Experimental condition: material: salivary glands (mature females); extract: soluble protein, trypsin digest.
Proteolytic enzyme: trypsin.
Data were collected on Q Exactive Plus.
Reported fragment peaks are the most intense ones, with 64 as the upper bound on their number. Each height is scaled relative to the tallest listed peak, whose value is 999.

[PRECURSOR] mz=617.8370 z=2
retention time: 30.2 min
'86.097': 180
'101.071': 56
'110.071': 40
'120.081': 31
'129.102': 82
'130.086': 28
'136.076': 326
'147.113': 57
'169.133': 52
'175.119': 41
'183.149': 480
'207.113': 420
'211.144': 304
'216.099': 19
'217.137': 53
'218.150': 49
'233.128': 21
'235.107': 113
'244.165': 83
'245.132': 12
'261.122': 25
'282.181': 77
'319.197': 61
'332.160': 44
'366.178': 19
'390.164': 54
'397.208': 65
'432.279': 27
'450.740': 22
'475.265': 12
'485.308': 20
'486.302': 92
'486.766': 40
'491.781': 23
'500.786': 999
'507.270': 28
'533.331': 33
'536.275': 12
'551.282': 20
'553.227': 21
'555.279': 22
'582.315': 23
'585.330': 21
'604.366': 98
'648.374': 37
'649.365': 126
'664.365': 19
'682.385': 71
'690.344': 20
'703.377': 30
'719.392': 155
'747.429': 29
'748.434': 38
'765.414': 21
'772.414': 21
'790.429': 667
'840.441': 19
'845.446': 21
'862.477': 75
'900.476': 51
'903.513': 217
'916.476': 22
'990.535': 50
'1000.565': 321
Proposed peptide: AYPLADATLTAK - 0.99
Modifications: none
Error: -0.9 ppm
Matched intensity: 78%
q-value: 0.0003
What each peak is:
'86.097': 180 <immonium L/I>
'101.071': 56 <n/a>
'110.071': 40 <n/a>
'120.081': 31 <n/a>
'129.102': 82 <y1-H2O>
'130.086': 28 <y1-NH3>
'136.076': 326 <immonium Y>
'147.113': 57 <y1>
'169.133': 52 <n/a>
'175.119': 41 <n/a>
'183.149': 480 <int PL-CO>
'207.113': 420 <a2>
'211.144': 304 <int PL>
'216.099': 19 <n/a>
'217.137': 53 <n/a>
'218.150': 49 <y2>
'233.128': 21 <int YP-CO>
'235.107': 113 <b2>
'244.165': 83 <n/a>
'245.132': 12 <n/a>
'261.122': 25 <int YP>
'282.181': 77 <int PLA>
'319.197': 61 <y3>
'332.160': 44 <b3>
'366.178': 19 <n/a>
'390.164': 54 <n/a>
'397.208': 65 <int PLAD>
'432.279': 27 <y4>
'450.740': 22 <n/a>
'475.265': 12 <n/a>
'485.308': 20 <n/a>
'486.302': 92 <n/a>
'486.766': 40 <n/a>
'491.781': 23 <y10-H2O^2+>
'500.786': 999 <y10^2+>
'507.270': 28 <n/a>
'533.331': 33 <y5>
'536.275': 12 <n/a>
'551.282': 20 <n/a>
'553.227': 21 <n/a>
'555.279': 22 <n/a>
'582.315': 23 <y11^2+>
'585.330': 21 <n/a>
'604.366': 98 <y6>
'648.374': 37 <n/a>
'649.365': 126 <n/a>
'664.365': 19 <n/a>
'682.385': 71 <n/a>
'690.344': 20 <n/a>
'703.377': 30 <n/a>
'719.392': 155 <y7>
'747.429': 29 <n/a>
'748.434': 38 <n/a>
'765.414': 21 <n/a>
'772.414': 21 <y8-H2O>
'790.429': 667 <y8>
'840.441': 19 <n/a>
'845.446': 21 <n/a>
'862.477': 75 <n/a>
'900.476': 51 <n/a>
'903.513': 217 <y9>
'916.476': 22 <b9>
'990.535': 50 <n/a>
'1000.565': 321 <y10>